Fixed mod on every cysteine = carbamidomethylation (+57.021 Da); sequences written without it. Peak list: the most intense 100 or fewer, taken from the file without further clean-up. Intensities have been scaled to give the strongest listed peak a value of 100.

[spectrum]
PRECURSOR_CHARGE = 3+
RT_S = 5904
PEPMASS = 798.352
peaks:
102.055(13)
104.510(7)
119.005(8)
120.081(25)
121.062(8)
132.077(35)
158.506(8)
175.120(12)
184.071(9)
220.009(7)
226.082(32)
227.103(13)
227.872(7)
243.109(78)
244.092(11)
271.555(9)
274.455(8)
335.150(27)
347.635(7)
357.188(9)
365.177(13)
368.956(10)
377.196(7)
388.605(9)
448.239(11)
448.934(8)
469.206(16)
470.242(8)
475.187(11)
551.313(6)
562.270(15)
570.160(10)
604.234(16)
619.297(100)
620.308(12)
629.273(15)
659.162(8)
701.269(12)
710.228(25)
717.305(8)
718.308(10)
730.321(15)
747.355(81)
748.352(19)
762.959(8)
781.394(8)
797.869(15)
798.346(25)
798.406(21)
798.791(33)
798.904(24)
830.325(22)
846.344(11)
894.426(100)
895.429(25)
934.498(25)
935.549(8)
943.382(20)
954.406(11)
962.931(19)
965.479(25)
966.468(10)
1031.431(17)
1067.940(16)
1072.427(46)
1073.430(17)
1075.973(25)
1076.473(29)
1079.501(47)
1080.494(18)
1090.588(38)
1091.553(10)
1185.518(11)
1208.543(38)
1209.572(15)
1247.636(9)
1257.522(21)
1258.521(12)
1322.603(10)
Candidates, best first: {"NQPEPTM(ox)EEIENAFQGNLCR": "near certain"}
Mods: oxidation on M7
Elemental formula: C98H153N29O37S2
Bonds covered: 14 of 19
Protein match: Xanthine dehydrogenase/oxidase (XDH, P47989)
Location: 130-149
Neutral mass: 2392.034 Da
Ion assignments: 102.055 [immonium E]; 120.081 [immonium F]; 175.120 [y1]; 226.082 [b2-17]; 227.103 [internal PE]; 243.109 [b2]; 244.092 [internal EN]; 335.150 [y2]; 448.239 [y3]; 469.206 [b4]; 475.187 [internal EPTM(ox)]; 562.270 [y4]; 604.234 [internal PTM(ox)EE]; 619.297 [y5]; 730.321 [y6-17]; 747.355 [y6]; 748.352 [y6 iso1]; 894.426 [y7]; 895.429 [y7 iso1]; 943.382 [b8]; 954.406 [y16-17^2]; 962.931 [y16^2]; 965.479 [y8]; 1072.427 [b9]; 1073.430 [b9 iso1]; 1075.973 [y18^2]; 1076.473 [y18^2 iso1]; 1079.501 [y9]; 1185.518 [b10]; 1208.543 [y10]

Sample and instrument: The specimen is from Homo sapiens. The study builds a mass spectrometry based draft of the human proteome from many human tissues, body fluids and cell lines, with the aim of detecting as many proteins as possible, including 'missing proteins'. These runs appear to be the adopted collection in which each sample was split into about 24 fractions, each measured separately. Peptides were produced with trypsin as the protease. The technique used to fragment the peptides was HCD.